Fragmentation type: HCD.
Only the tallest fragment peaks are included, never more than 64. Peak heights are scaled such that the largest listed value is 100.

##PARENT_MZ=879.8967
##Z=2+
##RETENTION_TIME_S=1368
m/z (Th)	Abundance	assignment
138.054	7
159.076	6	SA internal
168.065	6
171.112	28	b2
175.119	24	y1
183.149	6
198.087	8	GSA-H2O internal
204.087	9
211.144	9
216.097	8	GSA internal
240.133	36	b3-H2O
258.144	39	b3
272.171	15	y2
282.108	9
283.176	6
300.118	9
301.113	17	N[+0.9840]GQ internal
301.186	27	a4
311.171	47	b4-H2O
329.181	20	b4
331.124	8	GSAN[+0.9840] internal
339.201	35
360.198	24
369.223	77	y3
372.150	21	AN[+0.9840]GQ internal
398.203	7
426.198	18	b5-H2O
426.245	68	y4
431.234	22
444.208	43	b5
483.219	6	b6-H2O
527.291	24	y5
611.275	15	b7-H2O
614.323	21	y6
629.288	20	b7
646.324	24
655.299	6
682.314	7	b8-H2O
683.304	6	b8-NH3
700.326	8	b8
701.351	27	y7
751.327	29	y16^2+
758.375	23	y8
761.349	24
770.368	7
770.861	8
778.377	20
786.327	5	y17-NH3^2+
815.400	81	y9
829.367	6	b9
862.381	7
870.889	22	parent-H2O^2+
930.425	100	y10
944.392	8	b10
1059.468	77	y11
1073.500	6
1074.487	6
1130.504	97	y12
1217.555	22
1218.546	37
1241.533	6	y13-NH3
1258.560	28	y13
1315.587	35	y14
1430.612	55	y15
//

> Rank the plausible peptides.
LGSAN[+0.9840]GQAEDGGSSTGPPR (99%)
Further peaks fit a co-eluting peptide: DSPLQGSGQQNSQAGQR/2 at m/z 879.41, with b3 300.118, y3 360.198, y4 431.234, y6 646.324, y10 1073.500, y12 1217.555